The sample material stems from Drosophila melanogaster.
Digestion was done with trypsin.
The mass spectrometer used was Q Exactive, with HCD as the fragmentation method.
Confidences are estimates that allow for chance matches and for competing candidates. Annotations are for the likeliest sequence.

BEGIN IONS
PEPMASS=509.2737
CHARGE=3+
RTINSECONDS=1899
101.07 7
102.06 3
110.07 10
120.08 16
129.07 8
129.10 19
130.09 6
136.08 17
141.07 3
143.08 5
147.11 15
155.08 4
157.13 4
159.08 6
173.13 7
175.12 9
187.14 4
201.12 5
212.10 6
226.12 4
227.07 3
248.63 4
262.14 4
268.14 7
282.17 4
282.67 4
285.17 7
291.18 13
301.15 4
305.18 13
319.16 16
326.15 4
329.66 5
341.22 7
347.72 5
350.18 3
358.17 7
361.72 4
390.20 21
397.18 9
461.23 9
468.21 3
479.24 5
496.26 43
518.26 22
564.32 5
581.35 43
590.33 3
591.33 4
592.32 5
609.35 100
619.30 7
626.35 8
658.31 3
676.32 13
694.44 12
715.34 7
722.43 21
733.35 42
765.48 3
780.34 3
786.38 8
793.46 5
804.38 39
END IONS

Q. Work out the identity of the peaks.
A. y1 +K (147.11), y2 +D (262.14), y3 +G (319.16), y4 +A (390.20), y5 +A (461.23), y6 +G (518.26), y7 +T (619.30), y8 +G (676.32), y9 +G (733.35), y10 +A (804.38), b2 +QR (285.17), b4 +PN (496.26), b4²⁺ (248.63), b5 +L (609.35), b5²⁺ (305.18), b6 +L (722.43), b6²⁺ (361.72), y1-H2O (129.10), y1-NH3 (130.09), y3-H2O (301.15), y8-H2O (658.31), y8-H2O²⁺ (329.66), y9-H2O (715.34), y9-H2O²⁺ (358.17), y10-H2O (786.38), b2-NH3 (268.14), b4-NH3 (479.24), b5-H2O (591.33), b5-NH3 (592.32), a1 (101.07), a5 (581.35), a6 (694.44), int. AG (129.07), int. GT-H2O (141.07), int. AA (143.08), int. GT (159.08), int. PN (212.10), int. NLL (341.22)

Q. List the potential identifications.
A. QRPNLLAGGTGAAGDK [high]

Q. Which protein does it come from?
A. Factor interacting with poly(A) polymerase 1 (Fip1, Q9VN31), residues 176 to 191.

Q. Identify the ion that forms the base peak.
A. At m/z 609.35: b5, corresponding to the first 5 residues (QRPNL), charge 1+.

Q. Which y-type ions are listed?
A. y1, y2, y3, y4, y5, y6, y7, y8, y9 and y10.